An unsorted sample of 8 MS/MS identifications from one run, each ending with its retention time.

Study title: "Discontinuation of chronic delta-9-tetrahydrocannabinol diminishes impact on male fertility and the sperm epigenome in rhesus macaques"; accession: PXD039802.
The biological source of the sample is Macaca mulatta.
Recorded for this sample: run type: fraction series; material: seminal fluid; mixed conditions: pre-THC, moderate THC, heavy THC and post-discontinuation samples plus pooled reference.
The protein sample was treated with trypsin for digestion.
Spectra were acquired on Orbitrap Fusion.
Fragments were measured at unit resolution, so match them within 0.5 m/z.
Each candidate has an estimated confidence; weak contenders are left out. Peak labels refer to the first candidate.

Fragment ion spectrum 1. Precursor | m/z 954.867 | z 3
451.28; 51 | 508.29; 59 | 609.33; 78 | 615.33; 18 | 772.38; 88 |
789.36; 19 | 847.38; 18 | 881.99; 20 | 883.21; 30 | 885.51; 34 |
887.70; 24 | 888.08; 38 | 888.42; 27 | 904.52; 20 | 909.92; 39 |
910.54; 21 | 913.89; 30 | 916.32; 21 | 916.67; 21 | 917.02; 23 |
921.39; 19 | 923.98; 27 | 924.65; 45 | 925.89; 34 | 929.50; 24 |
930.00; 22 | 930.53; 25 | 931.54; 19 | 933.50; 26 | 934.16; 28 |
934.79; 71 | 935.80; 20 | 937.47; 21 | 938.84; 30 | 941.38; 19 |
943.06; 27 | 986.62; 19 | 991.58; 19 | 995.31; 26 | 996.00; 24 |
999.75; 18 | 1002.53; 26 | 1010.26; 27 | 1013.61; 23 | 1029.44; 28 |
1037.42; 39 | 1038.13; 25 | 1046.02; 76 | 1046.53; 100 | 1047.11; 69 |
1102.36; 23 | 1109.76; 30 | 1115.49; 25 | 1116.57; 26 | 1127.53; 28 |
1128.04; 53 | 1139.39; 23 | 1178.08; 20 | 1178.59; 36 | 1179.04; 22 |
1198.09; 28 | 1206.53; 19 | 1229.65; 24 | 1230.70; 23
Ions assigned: 451.28 y1 +K(+304.21) | 508.29 y2 +G | 609.33 y3 +T | 772.38 y4 +Y | 885.51 y5 +L | 1013.61 y6 +Q | 1037.42 y16 2+ | 789.36 b5 | 1002.53 b7 +NV | 1116.57 b8 +N | 1229.65 b9 +I | 1046.53 b17 2+ | 1128.04 b18 2+ +Y | 1178.59 b19 2+ +T | 1206.53 b20 2+ +G | 1230.70 b9 M+1
Putative IDs: {"(+304.21)-TAALQNVNISGSFELQLYTGK(+304.21)": 0.99}
RT: 112.2 min

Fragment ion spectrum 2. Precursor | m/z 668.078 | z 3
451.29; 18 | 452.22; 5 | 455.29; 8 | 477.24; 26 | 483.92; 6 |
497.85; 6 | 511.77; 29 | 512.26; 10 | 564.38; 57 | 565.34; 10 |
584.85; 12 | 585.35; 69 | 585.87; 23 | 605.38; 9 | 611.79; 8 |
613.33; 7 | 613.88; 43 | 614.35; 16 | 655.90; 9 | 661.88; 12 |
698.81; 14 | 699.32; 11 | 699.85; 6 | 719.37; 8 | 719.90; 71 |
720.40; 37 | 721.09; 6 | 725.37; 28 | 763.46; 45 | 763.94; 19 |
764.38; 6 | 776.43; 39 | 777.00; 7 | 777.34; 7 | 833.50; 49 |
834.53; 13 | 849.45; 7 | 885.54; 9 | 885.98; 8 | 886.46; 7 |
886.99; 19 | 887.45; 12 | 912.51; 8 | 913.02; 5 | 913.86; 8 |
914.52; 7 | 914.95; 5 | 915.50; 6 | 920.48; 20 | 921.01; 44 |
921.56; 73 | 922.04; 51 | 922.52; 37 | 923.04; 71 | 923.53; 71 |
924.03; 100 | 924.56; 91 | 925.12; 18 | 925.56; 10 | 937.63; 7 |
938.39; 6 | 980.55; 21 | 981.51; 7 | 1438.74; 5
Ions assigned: 451.29 y1 +K(+304.21) | 564.38 y2 +L | 776.43 y4 +PD | 833.50 y5 +G | 980.55 y6 +F | 763.46 y8 2+ +K(+304.21)L | 477.24 b2 +(+304.21)-GD | 455.29 b3 2+ +K(+304.21) | 511.77 b4 2+ +L | 585.35 b5 2+ +F | 613.88 b6 2+ +G | 1438.74 b8 +PD | 719.90 b8 2+ | 452.22 y1 M+1 | 565.34 y2 M+1 | 834.53 y5 M+1 | 981.51 y6 M+1
Putative IDs: {"(+304.21)-GDK(+304.21)LFGPDLK(+304.21)": 0.99}
RT: 72.0 min

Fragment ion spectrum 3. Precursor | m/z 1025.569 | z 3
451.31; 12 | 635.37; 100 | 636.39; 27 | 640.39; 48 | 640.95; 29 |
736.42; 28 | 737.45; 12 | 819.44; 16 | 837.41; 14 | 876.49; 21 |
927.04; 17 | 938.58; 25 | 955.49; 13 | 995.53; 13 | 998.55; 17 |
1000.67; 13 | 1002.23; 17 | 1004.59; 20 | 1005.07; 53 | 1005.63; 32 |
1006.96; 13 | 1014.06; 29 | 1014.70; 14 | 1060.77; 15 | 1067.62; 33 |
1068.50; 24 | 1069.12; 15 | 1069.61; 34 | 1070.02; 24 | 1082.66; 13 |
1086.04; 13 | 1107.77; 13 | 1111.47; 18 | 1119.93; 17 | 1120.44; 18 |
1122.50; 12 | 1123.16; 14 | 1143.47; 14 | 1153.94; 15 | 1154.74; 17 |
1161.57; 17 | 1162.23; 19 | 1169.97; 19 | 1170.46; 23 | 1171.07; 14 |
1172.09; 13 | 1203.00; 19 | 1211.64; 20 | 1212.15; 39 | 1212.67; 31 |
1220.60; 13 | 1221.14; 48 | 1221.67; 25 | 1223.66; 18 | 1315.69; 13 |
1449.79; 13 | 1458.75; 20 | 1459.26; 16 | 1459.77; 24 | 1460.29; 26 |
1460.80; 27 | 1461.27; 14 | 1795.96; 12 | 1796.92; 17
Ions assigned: 451.31 y1 +K(+304.21) | 635.37 y3 +PS | 736.42 y4 +T | 837.41 y5 +T | 938.58 y6 +T | 1067.62 y7 +E | 1223.66 y9 +GV | 1795.96 y15 | 640.39 b6 2+ | 876.49 b11 2+ | 1004.59 b14 2+ +TGV | 1069.12 b15 2+ +E | 1119.93 b16 2+ +T | 1170.46 b17 2+ +T | 1221.14 b18 2+ +T | 995.53 b14-H2O 2+ | 1211.64 b18-H2O 2+ | 819.44 b10 2+ or y5-H2O | 636.39 y3 M+1 | 737.45 y4 M+1 | 1068.50 y7 M+1
Putative IDs: {"(+304.21)-VAWK(+304.21)ADGNSVNTGVETTTPSK(+304.21)": 0.99}
RT: 66.9 min

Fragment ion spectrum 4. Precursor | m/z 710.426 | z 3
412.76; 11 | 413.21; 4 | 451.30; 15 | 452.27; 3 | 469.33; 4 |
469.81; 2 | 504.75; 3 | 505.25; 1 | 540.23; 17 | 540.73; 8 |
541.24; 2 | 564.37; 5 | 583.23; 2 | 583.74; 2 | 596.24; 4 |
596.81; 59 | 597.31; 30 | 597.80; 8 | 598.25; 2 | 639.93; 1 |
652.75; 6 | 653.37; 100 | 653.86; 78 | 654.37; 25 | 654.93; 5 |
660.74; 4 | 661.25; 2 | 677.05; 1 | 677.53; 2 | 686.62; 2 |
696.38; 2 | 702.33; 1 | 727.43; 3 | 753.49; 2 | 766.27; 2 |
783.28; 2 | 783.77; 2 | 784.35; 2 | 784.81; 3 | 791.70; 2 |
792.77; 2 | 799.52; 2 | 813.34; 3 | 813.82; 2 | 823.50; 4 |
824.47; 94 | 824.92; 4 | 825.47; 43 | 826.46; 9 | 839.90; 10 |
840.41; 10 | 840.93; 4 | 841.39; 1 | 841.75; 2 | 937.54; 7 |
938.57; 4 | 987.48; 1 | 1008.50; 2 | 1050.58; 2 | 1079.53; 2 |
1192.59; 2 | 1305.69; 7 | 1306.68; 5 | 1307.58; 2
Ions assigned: 451.30 y1 +K(+304.21) | 564.37 y2 +L | 727.43 y3 +Y | 824.47 y4 +P | 412.76 y4 2+ | 937.54 y5 +I | 469.33 y5 2+ | 1050.58 y6 +I | 1008.50 b7 | 504.75 b7 2+ | 1079.53 b8 +A | 540.23 b8 2+ | 1192.59 b9 +I | 596.81 b9 2+ | 1305.69 b10 +I | 653.37 b10 2+ | 840.41 b13 2+ +PYL | 452.27 y1 M+1 | 938.57 y5 M+1 | 1306.68 b10 M+1
Putative IDs: {"(+304.21)-AIM(+15.99)ESGVAIIPYLK(+304.21)": 0.99}
RT: 97.5 min

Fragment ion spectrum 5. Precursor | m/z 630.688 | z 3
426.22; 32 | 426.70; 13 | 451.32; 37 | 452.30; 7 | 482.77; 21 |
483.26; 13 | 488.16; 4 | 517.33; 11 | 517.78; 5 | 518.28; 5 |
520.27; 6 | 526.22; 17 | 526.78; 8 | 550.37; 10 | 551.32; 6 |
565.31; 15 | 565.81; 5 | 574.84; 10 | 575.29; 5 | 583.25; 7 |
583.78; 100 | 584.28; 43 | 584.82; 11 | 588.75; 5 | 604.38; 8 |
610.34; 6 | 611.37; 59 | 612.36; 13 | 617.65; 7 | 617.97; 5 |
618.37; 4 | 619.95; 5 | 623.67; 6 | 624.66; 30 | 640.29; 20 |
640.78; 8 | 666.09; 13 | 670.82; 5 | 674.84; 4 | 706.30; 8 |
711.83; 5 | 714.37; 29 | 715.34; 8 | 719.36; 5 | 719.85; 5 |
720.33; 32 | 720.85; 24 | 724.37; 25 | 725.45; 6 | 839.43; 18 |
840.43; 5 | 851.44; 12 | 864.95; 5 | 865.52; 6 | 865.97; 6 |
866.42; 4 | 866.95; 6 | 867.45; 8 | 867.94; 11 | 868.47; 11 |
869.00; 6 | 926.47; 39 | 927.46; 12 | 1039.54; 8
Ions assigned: 451.32 y1 +K(+304.21) | 611.37 y2 +C(+57.02) | 724.37 y3 +L | 839.43 y4 +D | 926.47 y5 +S | 1039.54 y6 +L | 520.27 y6 2+ | 588.75 y7 2+ +H | 719.85 y9 2+ +VY | 714.37 b3 +(+304.21)-FVY | 851.44 b4 +H | 426.22 b4 2+ | 482.77 b5 2+ +L | 526.22 b6 2+ +S | 583.78 b7 2+ +D | 640.29 b8 2+ +L | 720.85 b9 2+ +C(+57.02) | 517.33 b6-H2O 2+ | 574.84 b7-H2O 2+ | 624.66 precursor-H2O 3+ | 612.36 y2 M+1 | 715.34 b3 M+1 | 725.45 y3 M+1 | 840.43 y4 M+1 | 927.46 y5 M+1
Putative IDs: {"(+304.21)-FVYHLSDLC(+57.02)K(+304.21)": 0.99}
RT: 77.7 min

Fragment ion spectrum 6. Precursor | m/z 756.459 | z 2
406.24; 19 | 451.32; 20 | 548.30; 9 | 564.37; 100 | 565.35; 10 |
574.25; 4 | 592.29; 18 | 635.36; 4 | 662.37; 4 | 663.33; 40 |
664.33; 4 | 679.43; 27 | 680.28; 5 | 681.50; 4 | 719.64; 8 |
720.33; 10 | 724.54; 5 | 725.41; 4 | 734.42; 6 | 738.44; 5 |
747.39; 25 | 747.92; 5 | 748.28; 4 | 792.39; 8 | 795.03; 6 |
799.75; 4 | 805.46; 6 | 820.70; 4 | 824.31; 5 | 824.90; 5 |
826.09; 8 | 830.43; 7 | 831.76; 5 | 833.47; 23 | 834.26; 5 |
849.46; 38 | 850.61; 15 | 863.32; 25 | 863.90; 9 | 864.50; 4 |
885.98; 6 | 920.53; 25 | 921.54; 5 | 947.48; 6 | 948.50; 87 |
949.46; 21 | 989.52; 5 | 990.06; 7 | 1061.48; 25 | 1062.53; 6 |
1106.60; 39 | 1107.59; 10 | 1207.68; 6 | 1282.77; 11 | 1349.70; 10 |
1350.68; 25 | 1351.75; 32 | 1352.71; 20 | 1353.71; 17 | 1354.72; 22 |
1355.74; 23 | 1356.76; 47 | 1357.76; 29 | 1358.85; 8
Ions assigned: 451.32 y1 +K(+304.21) | 564.37 y2 +L | 679.43 y3 +D | 792.39 y4 +I | 849.46 y5 +G | 920.53 y6 +A | 1106.60 y7 +W | 406.24 b1 +(+304.21)-T | 592.29 b2 +W | 663.33 b3 +A | 720.33 b4 +G | 833.47 b5 +I | 948.50 b6 +D | 1061.48 b7 +L | 662.37 y3-NH3 | 574.25 b2-H2O | 635.36 a3 | 805.46 a5 | 747.39 precursor-H2O 2+ | 565.35 y2 M+1 | 664.33 b3 M+1 | 680.28 y3 M+1 | 850.61 y5 M+1 | 921.54 y6 M+1 | 949.46 b6 M+1 | 1062.53 b7 M+1 | 1107.59 y7 M+1
Putative IDs: {"(+304.21)-TWAGIDLK(+304.21)": 0.99}
RT: 82.6 min

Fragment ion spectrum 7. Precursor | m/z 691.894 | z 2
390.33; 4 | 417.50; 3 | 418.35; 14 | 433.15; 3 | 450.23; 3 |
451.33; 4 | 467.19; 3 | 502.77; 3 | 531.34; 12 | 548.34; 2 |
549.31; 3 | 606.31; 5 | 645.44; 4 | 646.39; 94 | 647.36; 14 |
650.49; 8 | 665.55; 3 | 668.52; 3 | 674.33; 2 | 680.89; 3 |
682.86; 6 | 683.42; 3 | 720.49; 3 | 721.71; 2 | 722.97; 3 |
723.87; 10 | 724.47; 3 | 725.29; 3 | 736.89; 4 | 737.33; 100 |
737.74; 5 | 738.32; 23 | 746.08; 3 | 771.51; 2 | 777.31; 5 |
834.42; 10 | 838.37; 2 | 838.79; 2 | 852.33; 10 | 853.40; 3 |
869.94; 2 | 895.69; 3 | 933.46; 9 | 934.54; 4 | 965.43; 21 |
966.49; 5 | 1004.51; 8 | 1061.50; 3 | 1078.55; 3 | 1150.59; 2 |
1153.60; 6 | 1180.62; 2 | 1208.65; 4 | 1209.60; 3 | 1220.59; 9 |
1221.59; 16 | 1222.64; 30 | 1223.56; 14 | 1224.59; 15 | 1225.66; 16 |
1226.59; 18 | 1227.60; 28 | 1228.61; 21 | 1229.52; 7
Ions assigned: 450.23 y4 | 549.31 y5 +V | 606.31 y6 +G | 737.33 y7 +M | 852.33 y8 +D | 965.43 y9 +I | 418.35 b1 +(+304.21)-L | 531.34 b2 +I | 646.39 b3 +D | 777.31 b4 +M | 834.42 b5 +G | 933.46 b6 +V | 1004.51 b7 +A | 1061.50 b8 +G | 1208.65 b9 +F | 433.15 y4-NH3 | 390.33 a1 | 1180.62 a9 | 682.86 precursor-H2O 2+ | 647.36 b3 M+1 | 853.40 y8 M+1 | 934.54 b6 M+1 | 966.49 y9 M+1 | 1209.60 b9 M+1
Putative IDs: {"(+304.21)-LIDMGVAGFR": 0.99}
RT: 90.3 min

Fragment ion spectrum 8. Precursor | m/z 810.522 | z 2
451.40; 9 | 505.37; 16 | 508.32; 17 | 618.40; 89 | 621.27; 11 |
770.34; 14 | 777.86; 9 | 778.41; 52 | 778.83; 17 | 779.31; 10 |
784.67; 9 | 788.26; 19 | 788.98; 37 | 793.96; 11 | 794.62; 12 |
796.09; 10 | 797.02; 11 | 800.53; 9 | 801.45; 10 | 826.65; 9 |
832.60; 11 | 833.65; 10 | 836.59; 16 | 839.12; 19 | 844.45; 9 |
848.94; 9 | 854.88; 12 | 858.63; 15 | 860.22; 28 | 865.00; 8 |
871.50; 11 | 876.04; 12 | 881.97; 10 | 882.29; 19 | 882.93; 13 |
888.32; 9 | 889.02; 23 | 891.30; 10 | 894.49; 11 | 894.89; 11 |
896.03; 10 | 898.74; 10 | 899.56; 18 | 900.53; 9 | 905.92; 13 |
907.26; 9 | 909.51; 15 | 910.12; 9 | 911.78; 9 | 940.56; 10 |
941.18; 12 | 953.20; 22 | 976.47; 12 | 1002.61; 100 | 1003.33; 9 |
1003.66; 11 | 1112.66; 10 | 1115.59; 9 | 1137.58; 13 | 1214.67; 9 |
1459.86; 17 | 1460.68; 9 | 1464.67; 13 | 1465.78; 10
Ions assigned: 451.40 y1 +K(+304.21) | 508.32 y2 +G | 621.27 y3 +I | 1002.61 y7 | 1115.59 y8 +I | 1214.67 y9 +V | 505.37 b2 +(+304.21)-TV | 618.40 b3 +I | 1112.66 b8 | 801.45 precursor-H2O 2+
Putative IDs: {"(+304.21)-TVIPGQVIGK(+304.21)": 0.99}
RT: 71.9 min